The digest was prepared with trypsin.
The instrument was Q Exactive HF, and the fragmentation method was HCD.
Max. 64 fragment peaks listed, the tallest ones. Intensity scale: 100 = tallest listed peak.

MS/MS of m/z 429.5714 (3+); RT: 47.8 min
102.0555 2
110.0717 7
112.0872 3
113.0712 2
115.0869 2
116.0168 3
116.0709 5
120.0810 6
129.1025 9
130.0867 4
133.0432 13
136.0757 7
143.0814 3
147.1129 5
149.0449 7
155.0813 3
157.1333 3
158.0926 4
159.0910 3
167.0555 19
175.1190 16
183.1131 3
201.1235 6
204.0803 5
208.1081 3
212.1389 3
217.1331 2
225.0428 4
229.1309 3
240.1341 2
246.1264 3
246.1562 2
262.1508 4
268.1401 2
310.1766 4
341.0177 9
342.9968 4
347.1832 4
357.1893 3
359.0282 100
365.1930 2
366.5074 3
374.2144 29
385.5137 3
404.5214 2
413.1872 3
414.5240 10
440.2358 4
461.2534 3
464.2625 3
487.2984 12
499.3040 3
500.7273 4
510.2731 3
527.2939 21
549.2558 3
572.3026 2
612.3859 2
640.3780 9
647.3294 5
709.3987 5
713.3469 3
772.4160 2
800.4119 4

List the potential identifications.
QRLEIC(+57.02)IGAAR, secure, 99%

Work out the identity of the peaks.
175.1190 y1; 246.1562 y2; 374.2144 y4; 487.2984 y5; 647.3294 y6; 527.2939 b4; 640.3780 b5; 800.4119 b6; 158.0926 y1-NH3; 229.1309 y2-NH3; 357.1893 y4-NH3; 268.1401 b2-NH3; 612.3859 a5; 772.4160 a6; 102.0555 immonium E; 112.0872 immonium R-NH3; 133.0432 immonium C(cam)